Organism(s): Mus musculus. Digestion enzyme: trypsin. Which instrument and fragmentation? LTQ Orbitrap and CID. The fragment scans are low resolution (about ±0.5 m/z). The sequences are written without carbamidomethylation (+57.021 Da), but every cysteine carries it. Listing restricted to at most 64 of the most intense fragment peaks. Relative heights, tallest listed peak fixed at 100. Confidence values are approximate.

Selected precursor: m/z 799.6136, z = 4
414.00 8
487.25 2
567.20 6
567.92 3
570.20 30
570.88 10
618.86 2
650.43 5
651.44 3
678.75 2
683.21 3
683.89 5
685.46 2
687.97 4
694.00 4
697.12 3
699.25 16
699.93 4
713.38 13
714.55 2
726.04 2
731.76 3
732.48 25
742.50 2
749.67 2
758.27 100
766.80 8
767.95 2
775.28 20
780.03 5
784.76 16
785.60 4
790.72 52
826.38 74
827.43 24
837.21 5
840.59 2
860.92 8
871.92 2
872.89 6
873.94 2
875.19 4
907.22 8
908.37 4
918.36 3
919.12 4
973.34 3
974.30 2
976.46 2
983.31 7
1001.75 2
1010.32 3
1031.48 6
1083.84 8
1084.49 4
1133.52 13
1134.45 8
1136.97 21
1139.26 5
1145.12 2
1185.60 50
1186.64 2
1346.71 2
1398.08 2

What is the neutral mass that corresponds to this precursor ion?
3194.425 Da. Working: subtract the proton mass 1.00728 from the m/z, then multiply by 4.

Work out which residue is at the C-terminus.
Lysine, written K.

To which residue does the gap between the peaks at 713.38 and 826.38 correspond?
Difference 113.00, in line with leucine or isoleucine (L/I) (residue mass 113.08).

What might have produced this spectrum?
LRTGDLGIPPNPEDRS(+79.97)PS(+79.97)PEPIYNSEGK
Conf.: confident

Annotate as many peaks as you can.
697.12 y6, 907.22 y8, 1133.52 y10, 699.25 y12(2+), 860.92 y14(2+), 918.36 y15(2+), 1136.97 y19(2+), 1185.60 y20(2+), 790.72 y20(3+), 713.38 b7, 826.38 b8, 650.43 y12-H3PO4(2+), 784.76 y20-H2O(3+), 758.27 y19(3+) or y20-H3PO4(3+), 775.28 p-H3PO4(4+), 714.55 b7+i, 827.43 b8+i, 908.37 y8+i

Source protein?
Splicing factor 1 (Sf1, Q64213), residues 65 to 92.